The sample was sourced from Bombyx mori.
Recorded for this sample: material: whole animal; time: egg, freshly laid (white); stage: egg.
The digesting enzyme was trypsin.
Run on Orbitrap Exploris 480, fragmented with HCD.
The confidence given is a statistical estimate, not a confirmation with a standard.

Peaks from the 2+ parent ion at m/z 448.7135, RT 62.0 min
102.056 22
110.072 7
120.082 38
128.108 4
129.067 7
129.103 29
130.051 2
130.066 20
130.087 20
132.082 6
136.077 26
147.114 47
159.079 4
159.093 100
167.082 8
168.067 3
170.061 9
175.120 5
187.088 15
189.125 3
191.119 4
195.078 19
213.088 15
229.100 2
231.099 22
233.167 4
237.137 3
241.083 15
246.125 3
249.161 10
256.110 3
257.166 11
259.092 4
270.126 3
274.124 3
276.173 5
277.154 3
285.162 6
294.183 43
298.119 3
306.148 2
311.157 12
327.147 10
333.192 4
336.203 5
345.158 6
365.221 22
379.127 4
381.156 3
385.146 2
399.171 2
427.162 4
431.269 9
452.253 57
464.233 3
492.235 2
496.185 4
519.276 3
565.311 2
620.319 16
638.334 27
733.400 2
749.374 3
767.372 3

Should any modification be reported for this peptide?
No, none.

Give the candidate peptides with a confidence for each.
EEWSAFK (confidence 99%)

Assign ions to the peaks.
102.056 a1, 120.082 F immonium, 129.103 y1-H2O, 130.087 y1-NH3, 147.114 y1, 159.079 SA internal, 159.093 W immonium, 231.099 a2, 241.083 b2-H2O, 259.092 b2, 276.173 y2-H2O, 277.154 y2-NH3, 294.183 y2, 306.148 SAF internal, 311.157 y5-NH3^2+, 327.147 WSA-H2O internal, 345.158 WSA internal, 365.221 y3, 427.162 b3-H2O, 452.253 y4, 620.319 y5-H2O, 638.334 y5, 749.374 y6-H2O, 767.372 y6